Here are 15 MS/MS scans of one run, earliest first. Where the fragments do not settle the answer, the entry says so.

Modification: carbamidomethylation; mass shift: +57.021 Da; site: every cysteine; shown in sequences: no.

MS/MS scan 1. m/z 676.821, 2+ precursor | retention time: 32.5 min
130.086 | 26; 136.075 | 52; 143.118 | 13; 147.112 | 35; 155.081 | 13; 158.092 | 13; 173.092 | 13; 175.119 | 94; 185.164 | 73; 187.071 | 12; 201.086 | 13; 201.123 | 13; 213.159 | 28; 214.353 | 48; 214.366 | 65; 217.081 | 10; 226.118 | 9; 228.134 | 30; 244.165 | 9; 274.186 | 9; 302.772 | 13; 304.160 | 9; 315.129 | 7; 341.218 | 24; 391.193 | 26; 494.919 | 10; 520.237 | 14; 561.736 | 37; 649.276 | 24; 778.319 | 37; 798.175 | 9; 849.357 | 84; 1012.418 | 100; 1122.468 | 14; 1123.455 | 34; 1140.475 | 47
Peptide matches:
1. LVQYAQ(+0.98)EESER (99%)
Theoretical neutral mass: 1351.6256 Da; Explained intensity: 73%
Interpreted peaks: 1012.418 is y8; 175.119 is y1; 849.357 is y7; 185.164 is a2; 136.075 is imm(Y); 1140.475 is y9; 778.319 is y6; 561.736 is y9-H2O(2+); 1123.455 is y9-NH3; 228.134 is int VQ; 213.159 is b2; 391.193 is y3; 649.276 is y5; 341.218 is b3; 1122.468 is y9-H2O; 520.237 is y4; 158.092 is y1-NH3; 201.086 is int AQ(+0.98); 173.092 is int AQ(+0.98)-CO; 217.081 is int ES; 304.160 is y2

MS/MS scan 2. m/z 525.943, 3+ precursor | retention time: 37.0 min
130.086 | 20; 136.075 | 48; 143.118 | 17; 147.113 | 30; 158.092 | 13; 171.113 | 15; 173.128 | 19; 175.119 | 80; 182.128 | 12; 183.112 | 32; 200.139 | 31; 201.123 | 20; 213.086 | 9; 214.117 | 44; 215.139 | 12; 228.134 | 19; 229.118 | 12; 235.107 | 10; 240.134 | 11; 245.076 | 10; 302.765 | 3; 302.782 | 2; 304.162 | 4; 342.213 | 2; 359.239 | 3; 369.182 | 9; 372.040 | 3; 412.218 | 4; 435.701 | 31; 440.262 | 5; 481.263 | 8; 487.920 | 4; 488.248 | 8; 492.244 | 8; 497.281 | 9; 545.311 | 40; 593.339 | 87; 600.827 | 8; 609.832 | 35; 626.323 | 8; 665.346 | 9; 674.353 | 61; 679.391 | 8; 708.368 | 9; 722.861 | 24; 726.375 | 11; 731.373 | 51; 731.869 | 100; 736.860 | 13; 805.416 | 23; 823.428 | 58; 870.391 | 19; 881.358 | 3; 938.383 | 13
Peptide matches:
1. LN(+0.98)EEKRPN(+0.98)SFLAR (98%)
Theoretical neutral mass: 1574.8053 Da; Explained intensity: 51%
Interpreted peaks: 731.869 is y12(2+); 593.339 is y5; 175.119 is y1; 674.353 is y11(2+); 545.311 is y9(2+); 609.832 is y10(2+); 722.861 is y12-H2O(2+); 805.416 is y7; 201.123 is a2; 158.092 is y1-NH3; 229.118 is b2; 245.076 is int N(+0.98)E; 235.107 is int SF; 497.281 is int KRPN(+0.98); 213.086 is int PN(+0.98); 665.346 is y11-H2O(2+); 708.368 is y6; 488.248 is y12(3+); 481.263 is y8(2+); 600.827 is y10-H2O(2+); 492.244 is b8(2+); 359.239 is y3; 342.213 is y3-NH3

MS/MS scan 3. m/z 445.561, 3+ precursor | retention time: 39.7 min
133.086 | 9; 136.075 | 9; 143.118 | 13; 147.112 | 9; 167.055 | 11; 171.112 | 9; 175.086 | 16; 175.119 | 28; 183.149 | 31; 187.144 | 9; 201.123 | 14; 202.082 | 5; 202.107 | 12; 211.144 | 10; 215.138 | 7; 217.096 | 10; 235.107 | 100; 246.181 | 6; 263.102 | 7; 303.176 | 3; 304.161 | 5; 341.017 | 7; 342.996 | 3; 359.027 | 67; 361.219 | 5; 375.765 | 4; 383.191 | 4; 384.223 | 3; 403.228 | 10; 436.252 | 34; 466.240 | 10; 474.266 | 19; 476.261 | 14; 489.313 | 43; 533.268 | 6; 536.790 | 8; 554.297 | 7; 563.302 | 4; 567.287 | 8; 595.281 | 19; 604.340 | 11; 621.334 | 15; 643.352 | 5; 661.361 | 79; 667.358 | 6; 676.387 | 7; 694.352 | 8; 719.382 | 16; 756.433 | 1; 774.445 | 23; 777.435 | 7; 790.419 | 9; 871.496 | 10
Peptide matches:
1. DFGGSPIGN(+0.98)SRVK (99%)
Theoretical neutral mass: 1333.6626 Da; Explained intensity: 51%
Interpreted peaks: 235.107 is a2; 661.361 is y6; 489.313 is y4; 436.252 is y8(2+); 183.149 is int PI-CO; 774.445 is y7; 143.118 is int IG-CO; 604.340 is y5; 871.496 is y8; 211.144 is int PI; 171.112 is int IG; 147.112 is y1; 536.790 is y11(2+); 263.102 is b2; 246.181 is y2; 643.352 is y6-H2O; 202.082 is int GGS; 383.191 is int PIGN(+0.98); 756.433 is y7-H2O

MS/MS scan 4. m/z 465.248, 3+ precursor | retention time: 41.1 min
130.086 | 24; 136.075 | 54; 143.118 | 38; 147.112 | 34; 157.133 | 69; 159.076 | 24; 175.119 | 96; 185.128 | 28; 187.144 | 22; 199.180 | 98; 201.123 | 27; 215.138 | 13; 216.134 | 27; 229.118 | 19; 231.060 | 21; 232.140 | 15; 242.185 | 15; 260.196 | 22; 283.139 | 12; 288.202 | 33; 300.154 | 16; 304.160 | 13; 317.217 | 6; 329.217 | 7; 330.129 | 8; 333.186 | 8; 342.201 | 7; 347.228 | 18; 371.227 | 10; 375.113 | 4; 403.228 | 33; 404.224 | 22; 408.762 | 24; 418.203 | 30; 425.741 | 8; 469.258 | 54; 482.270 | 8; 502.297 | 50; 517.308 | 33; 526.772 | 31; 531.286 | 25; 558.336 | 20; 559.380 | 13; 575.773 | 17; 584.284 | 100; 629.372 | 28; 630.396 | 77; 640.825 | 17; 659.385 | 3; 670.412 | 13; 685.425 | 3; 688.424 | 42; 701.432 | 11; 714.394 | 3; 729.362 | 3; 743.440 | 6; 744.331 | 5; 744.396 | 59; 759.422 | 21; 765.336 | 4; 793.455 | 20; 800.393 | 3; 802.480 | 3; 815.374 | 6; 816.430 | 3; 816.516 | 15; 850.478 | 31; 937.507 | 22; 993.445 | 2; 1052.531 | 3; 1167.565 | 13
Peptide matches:
1. LIN(+0.98)DSGYKVVER (99%)
Theoretical neutral mass: 1392.7249 Da; Explained intensity: 49%
Interpreted peaks: 584.284 is y10(2+); 199.180 is a2; 175.119 is y1; 630.396 is y5; 136.075 is imm(Y); 469.258 is y8(2+); 502.297 is y4; 403.228 is y3; 526.772 is y9(2+); 850.478 is y7; 201.123 is int IN(+0.98)-CO; 937.507 is y8; 231.060 is int N(+0.98)D; 793.455 is y6; 229.118 is int IN(+0.98); 640.825 is y11(2+); 575.773 is y10-NH3(2+); 304.160 is y2; 1167.565 is y10; 425.741 is y7(2+); 342.201 is b3; 375.113 is int N(+0.98)DSG; 1052.531 is y9

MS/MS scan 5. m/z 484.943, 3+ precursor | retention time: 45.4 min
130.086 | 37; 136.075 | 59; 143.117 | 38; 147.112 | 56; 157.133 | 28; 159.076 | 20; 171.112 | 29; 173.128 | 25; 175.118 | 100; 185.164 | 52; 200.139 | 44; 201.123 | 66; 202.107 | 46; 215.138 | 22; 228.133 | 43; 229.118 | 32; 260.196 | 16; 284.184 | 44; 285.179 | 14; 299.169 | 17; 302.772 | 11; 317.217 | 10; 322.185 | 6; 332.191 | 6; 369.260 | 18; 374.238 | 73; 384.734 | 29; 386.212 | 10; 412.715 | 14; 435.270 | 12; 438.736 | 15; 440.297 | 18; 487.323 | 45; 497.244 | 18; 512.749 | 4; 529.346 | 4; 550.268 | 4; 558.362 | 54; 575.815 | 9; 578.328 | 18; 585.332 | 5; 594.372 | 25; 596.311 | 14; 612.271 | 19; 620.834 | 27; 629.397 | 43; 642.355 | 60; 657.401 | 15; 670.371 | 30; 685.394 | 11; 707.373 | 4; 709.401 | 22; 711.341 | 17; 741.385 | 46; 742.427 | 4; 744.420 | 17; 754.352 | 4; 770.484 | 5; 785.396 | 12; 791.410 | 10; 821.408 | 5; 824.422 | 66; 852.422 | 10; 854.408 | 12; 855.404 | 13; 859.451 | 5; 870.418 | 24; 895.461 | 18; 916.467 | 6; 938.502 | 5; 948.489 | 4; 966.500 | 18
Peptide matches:
1. LVRAPGN(+0.98)DAAIGGLK (99%)
Theoretical neutral mass: 1451.8096 Da; Explained intensity: 42%
Interpreted peaks: 374.238 is y4; 824.422 is b8; 147.112 is y1; 558.362 is y6; 185.164 is a2; 487.323 is y5; 228.133 is int IGG; 629.397 is y7; 130.086 is y1-NH3; 670.371 is y14(2+); 620.834 is y13(2+); 594.372 is b6; 709.401 is b7; 895.461 is b9; 369.260 is b3; 440.297 is b4; 966.500 is b10; 744.420 is y8; 299.169 is int AIGG; 260.196 is y2; 412.715 is b8(2+); 317.217 is y3; 916.467 is y10; 938.502 is a10; 859.451 is y9; 948.489 is b10-H2O

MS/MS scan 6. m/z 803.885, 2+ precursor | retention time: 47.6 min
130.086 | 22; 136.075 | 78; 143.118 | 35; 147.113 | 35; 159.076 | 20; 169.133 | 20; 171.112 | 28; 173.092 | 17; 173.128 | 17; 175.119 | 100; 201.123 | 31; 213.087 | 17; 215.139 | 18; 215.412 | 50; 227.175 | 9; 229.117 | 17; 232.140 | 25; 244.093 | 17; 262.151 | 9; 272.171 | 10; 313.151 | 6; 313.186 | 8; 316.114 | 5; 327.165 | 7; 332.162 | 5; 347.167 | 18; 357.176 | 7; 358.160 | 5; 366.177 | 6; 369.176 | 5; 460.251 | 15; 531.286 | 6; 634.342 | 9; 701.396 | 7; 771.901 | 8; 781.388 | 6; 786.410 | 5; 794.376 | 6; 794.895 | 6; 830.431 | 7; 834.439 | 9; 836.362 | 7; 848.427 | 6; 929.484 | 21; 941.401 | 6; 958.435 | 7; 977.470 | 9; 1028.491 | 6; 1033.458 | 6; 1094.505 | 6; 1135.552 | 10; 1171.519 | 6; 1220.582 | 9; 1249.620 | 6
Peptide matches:
1. AVVNEDM(+15.99)EGLALDGR with an M+2 precursor (95%)
Theoretical neutral mass: 1603.7512 Da; Explained intensity: 33%
Interpreted peaks: 175.119 is y1; 143.118 is a2; 171.112 is b2; 232.140 is y2; 347.167 is y3; 460.251 is y4; 977.470 is y9; 313.186 is int VVN; 357.176 is int ALDG; 701.396 is y7; 830.431 is y8; 531.286 is y5; 794.376 is p-NH3(2+)

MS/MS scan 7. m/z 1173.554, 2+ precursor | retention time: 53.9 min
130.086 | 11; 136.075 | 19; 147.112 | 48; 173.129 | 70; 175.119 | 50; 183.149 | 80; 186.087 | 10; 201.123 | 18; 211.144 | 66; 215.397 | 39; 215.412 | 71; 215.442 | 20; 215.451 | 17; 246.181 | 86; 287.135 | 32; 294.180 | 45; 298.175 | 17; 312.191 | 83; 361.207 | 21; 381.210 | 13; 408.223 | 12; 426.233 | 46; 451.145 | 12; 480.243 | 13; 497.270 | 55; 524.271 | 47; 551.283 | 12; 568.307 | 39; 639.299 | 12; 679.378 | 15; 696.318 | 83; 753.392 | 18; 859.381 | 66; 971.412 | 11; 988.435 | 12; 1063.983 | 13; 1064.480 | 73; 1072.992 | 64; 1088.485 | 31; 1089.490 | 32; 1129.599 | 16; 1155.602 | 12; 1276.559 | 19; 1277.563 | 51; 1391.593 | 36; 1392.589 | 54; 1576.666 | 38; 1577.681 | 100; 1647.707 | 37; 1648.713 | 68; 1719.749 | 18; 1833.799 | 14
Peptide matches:
1. SIPLTNAAGQDSTTQYGDYDVK with an M+2 precursor (90%)
2. SIPLTN(+0.98)AAGQDSTTQYGDYDVK with an M+1 precursor (5%)
The extra dalton could be deamidation or an isotope peak.
Theoretical neutral mass: 2343.0866 Da; Explained intensity: 71%
Interpreted peaks under the best match: 1577.681 is y14 iso1; 246.181 is y2; 312.191 is int PLT; 696.318 is y6; 1064.480 is y20-NH3(2+) iso1; 173.129 is a2; 1648.713 is y15 iso1; 859.381 is y7; 497.270 is int PLTNA; 1392.589 is y12 iso1; 1277.563 is y11 iso1; 147.112 is y1; 524.271 is y4; 426.233 is int PLTN; 294.180 is int PLT-H2O; 568.307 is int PLTNAA; 1576.666 is y14; 1647.707 is y15; 1391.593 is y12; 1089.490 is y9 iso1; 287.135 is int TNA; 1088.485 is y9; 361.207 is y3; 1276.559 is y11; 136.075 is imm(Y); 201.123 is b2; 298.175 is b3; 679.378 is b7-H2O; 1063.983 is y20-NH3(2+); 451.145 is int GDYD; 639.299 is y5; 130.086 is y1-NH3

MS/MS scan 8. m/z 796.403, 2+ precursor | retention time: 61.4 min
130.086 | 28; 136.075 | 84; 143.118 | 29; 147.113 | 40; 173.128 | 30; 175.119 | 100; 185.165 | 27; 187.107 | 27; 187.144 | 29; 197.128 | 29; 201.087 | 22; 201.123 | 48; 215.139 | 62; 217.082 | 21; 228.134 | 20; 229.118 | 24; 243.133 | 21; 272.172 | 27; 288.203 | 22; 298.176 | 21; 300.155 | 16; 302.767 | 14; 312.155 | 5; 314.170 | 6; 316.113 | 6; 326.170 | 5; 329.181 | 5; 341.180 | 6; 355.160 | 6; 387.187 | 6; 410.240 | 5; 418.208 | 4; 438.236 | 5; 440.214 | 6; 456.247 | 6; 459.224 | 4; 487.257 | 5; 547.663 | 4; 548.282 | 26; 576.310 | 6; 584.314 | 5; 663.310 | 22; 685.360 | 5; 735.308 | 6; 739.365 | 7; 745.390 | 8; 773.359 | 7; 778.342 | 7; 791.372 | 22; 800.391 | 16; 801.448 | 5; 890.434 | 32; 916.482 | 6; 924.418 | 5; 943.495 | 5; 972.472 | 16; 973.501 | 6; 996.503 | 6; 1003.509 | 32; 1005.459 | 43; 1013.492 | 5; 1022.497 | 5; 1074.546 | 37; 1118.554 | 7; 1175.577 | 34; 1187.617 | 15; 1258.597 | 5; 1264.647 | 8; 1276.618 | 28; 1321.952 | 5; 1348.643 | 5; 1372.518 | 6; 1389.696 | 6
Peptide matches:
1. TTLTGLDVQDM(+31.99)LPR (90%)
Theoretical neutral mass: 1590.7923 Da; Explained intensity: 31%
Interpreted peaks: 175.119 is y1; 1005.459 is y8; 1175.577 is y10; 890.434 is y7; 1276.618 is y11; 272.172 is y2; 548.282 is y4; 791.372 is y6; 663.310 is y5; 298.176 is b3-H2O; 773.359 is y6-H2O; 1118.554 is y9; 387.187 is int TGLD; 456.247 is b5-H2O; 1389.696 is y12; 1258.597 is y11-H2O; 801.448 is b8

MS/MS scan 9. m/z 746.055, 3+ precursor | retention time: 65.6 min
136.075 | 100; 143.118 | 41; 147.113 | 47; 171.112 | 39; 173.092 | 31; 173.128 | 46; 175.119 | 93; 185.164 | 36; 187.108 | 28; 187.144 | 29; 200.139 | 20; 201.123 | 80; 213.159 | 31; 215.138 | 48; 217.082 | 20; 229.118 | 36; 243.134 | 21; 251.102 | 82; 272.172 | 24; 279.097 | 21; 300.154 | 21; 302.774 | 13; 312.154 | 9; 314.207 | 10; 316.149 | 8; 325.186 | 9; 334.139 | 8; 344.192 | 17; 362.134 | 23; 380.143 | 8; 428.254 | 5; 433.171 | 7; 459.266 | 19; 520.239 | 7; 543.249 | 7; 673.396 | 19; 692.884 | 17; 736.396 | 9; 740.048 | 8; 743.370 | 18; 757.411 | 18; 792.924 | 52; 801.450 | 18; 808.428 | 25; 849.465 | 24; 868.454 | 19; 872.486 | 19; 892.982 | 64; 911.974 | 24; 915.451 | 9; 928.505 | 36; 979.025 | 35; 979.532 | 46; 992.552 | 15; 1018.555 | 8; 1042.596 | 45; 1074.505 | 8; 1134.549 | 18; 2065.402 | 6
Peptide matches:
1. DYTASIAEARDAVAQTIGNLR with an M+1 precursor (99%)
Theoretical neutral mass: 2234.1291 Da; Explained intensity: 66%
Interpreted peaks: 136.075 is imm(Y); 175.119 is y1; 251.102 is a2; 201.123 is int SI; 892.982 is y17(2+); 792.924 is y15(2+); 215.138 is int TI; 979.532 is y19(2+) iso1; 173.128 is int SI-CO; 1042.596 is y10; 143.118 is int AV-CO; 171.112 is int AV; 928.505 is y18(2+); 979.025 is y19(2+); 173.092 is int TA; 187.144 is int TI-CO; 849.465 is y16(2+); 362.134 is b3-H2O; 279.097 is b2; 673.396 is y6; 459.266 is y4; 872.486 is y8; 801.450 is y7; 757.411 is y14(2+); 692.884 is y13(2+); 380.143 is b3; 433.171 is b4-H2O

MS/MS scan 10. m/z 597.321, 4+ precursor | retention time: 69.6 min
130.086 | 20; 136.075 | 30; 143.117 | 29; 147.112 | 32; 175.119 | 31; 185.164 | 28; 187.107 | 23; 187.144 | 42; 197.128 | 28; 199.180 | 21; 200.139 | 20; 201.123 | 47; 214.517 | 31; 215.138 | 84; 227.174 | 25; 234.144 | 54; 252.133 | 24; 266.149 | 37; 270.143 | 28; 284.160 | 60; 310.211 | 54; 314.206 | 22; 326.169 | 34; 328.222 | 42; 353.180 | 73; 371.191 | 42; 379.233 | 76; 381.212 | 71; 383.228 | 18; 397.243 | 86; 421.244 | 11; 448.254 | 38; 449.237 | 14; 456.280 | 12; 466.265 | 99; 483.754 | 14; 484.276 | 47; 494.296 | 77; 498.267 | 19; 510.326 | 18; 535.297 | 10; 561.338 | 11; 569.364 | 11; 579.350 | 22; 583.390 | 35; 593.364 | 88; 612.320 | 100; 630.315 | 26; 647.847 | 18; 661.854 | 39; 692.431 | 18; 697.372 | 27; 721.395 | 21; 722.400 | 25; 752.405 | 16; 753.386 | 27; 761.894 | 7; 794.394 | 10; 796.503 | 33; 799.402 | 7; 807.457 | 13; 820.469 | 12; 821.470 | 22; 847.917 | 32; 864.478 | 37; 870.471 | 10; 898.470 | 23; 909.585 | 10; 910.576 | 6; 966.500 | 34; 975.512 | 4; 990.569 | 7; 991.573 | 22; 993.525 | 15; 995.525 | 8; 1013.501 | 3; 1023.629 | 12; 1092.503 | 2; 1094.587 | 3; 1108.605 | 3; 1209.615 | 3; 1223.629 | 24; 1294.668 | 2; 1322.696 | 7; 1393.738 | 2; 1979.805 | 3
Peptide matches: unknown

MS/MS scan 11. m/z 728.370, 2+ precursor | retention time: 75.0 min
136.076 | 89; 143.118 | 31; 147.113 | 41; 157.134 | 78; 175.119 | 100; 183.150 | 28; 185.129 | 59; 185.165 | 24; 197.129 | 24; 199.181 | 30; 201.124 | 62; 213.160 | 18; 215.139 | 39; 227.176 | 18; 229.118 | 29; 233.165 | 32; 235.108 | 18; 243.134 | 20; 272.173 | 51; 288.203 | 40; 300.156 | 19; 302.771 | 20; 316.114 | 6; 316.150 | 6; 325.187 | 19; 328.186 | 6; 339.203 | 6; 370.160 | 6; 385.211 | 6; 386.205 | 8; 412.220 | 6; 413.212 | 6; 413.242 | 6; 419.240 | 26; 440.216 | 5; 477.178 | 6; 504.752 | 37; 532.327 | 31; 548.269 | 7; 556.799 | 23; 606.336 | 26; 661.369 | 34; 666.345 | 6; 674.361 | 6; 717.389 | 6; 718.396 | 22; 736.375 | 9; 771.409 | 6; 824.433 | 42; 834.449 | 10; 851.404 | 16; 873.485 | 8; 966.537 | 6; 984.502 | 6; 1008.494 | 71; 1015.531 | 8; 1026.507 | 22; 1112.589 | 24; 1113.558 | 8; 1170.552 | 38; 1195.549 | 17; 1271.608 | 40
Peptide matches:
1. ALTGAW(+31.99)YEIFPR (90%)
Theoretical neutral mass: 1454.7194 Da; Explained intensity: 46%
Interpreted peaks: 175.119 is y1; 136.076 is imm(Y); 157.134 is a2; 185.129 is b2; 272.173 is y2; 824.433 is y6; 1271.608 is y10; 215.139 is int LT; 1170.552 is y9; 661.369 is y5; 532.327 is y4; 419.240 is y3; 197.129 is int LT-H2O; 243.134 is int EI; 325.187 is b4-H2O; 548.269 is y8-H2O(2+)

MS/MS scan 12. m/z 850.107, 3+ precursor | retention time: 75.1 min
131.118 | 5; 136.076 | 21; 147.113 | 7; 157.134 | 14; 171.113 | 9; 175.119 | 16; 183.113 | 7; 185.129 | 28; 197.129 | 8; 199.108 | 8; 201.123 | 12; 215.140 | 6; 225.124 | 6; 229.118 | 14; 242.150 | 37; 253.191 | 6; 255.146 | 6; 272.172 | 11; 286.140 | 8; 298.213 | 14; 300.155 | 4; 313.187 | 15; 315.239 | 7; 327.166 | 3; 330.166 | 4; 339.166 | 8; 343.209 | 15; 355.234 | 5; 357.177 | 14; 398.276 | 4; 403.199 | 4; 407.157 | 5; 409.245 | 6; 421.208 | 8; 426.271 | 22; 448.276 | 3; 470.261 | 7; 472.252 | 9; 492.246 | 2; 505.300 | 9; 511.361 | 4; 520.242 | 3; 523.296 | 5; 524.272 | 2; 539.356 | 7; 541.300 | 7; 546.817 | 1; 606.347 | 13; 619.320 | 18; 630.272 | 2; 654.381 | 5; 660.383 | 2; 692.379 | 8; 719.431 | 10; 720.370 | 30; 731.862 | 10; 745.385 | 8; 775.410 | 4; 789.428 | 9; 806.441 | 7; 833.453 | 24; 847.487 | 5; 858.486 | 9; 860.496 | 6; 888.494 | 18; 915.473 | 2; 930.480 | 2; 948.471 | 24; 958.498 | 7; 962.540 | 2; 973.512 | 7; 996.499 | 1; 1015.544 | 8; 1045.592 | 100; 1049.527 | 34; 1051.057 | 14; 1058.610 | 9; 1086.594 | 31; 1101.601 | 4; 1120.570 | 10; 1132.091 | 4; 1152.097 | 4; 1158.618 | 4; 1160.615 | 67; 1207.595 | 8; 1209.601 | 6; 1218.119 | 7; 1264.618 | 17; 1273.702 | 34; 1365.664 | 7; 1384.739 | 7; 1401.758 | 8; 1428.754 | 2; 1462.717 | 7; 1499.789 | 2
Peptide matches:
1. LDGYALRVPVPTGSATDLTFEAPR with an M+2 precursor (90%)
Theoretical neutral mass: 2545.3177 Da; Explained intensity: 33%
Interpreted peaks: 1049.527 is y9; 720.370 is y6; 833.453 is y7; 948.471 is y8; 136.076 is imm(Y); 888.494 is b8; 619.320 is y5; 1264.618 is y12; 175.119 is y1; 343.209 is y3; 229.118 is b2; 201.123 is a2; 272.172 is y2; 1120.570 is y10; 731.862 is y14(2+); 789.428 is b7; 472.252 is y4; 286.140 is b3; 1207.595 is y11; 1462.717 is y14; 1365.664 is y13; 255.146 is y2-NH3; 860.496 is a8; 407.157 is int DGYA; 330.166 is int TDL; 520.242 is b5; 492.246 is a5

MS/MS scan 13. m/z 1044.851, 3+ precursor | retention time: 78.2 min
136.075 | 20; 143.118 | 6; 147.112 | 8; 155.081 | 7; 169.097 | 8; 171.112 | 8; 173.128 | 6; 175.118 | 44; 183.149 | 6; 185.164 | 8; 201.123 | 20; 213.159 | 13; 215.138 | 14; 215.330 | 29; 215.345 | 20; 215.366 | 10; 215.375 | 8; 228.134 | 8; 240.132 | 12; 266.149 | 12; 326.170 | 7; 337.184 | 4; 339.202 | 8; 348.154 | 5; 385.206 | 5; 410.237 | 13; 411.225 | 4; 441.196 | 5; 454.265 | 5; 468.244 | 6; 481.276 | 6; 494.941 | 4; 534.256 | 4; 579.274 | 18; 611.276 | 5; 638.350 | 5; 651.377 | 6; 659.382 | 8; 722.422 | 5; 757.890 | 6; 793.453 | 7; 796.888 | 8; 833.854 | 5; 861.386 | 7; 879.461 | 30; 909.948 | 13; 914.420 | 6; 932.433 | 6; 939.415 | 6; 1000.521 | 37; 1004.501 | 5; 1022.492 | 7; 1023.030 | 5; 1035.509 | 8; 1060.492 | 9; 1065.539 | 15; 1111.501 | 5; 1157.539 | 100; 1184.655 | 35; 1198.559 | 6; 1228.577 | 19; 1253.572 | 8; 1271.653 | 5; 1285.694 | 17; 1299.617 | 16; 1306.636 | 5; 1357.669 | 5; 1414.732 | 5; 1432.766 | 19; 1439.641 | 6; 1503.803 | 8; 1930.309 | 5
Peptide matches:
1. AFEETFDVTAAAPAAVAVAAAPGAAGGEAAAEEK with an M+1 precursor (90%)
Theoretical neutral mass: 3130.5095 Da; Explained intensity: 29%
Interpreted peaks: 1157.539 is y13; 1228.577 is y14; 579.274 is y13(2+); 1299.617 is y15; 410.237 is int PAAVA; 240.132 is int AAP; 1060.492 is y12; 339.202 is int PAAV; 147.112 is y1; 1253.572 is b12; 861.386 is y9; 939.415 is b8; 914.420 is y10-H2O; 932.433 is y10; 1111.501 is b10; 348.154 is b3

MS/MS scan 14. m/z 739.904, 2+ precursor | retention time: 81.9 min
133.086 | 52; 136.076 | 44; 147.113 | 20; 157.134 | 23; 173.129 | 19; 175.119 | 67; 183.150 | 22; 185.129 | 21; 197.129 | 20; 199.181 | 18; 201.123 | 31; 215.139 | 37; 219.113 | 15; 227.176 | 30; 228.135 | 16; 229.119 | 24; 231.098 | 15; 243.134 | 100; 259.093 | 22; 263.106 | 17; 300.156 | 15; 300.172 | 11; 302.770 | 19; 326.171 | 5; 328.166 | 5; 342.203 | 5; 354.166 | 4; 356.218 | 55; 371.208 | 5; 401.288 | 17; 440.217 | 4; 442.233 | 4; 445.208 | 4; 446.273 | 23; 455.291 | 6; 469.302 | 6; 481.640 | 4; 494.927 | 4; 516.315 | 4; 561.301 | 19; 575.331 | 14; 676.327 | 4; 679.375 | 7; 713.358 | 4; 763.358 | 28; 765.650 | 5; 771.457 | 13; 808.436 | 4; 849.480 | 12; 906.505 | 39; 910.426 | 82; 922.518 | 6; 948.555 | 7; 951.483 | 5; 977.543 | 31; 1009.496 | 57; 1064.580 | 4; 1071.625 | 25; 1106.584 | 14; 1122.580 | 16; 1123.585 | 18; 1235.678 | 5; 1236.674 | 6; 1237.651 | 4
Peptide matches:
1. LELLVFSDDATVR with an M+1 precursor (99%)
Theoretical neutral mass: 1476.7824 Da; Explained intensity: 49%
Interpreted peaks: 243.134 is b2; 910.426 is y8; 175.119 is y1; 1009.496 is y9; 356.218 is b3; 215.139 is a2; 201.123 is int TV; 227.176 is int LL; 763.358 is y7; 446.273 is y4; 173.129 is int TV-CO; 561.301 is y5; 199.181 is int LL-CO; 1123.585 is y10 iso1; 1122.580 is y10; 469.302 is b4; 676.327 is y6

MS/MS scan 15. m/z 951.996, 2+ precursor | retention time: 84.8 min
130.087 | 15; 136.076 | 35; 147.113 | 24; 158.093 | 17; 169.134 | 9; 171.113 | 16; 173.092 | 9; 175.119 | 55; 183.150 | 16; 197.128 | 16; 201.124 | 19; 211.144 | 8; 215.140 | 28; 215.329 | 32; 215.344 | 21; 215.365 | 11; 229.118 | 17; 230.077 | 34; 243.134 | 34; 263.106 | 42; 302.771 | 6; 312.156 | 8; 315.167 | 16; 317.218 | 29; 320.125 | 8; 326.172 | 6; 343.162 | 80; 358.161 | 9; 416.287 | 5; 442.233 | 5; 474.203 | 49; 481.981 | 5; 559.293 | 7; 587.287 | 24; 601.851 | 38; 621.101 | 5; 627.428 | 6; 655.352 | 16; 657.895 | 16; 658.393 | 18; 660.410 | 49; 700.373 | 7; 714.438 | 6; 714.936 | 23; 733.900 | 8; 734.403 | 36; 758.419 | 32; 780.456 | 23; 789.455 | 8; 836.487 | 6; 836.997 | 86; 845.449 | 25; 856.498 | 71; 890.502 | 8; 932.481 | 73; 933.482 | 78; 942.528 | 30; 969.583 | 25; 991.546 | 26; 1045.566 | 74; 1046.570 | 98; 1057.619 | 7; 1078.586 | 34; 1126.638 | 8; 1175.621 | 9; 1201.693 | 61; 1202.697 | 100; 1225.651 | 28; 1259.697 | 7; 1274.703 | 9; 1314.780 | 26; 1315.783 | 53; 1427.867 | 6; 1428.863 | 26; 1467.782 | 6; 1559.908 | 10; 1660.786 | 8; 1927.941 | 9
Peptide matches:
1. LKDDGFFSTTEPFVGLK with an M+2 precursor (90%)
Theoretical neutral mass: 1899.9618 Da; Explained intensity: 11%
Interpreted peaks: 660.410 is y6; 1078.586 is y10; 317.218 is y3; 1225.651 is y11; 991.546 is y9; 147.113 is y1; 130.087 is y1-NH3; 789.455 is y7; 890.502 is y8; 416.287 is y4

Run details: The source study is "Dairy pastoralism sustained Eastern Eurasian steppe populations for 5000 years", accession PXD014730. Sample conditions: organism: Homo sapiens (ancient); material: dental calculus; extract: demineralized, SP3 protein extraction. Protease used: trypsin. The spectra were recorded on Q Exactive.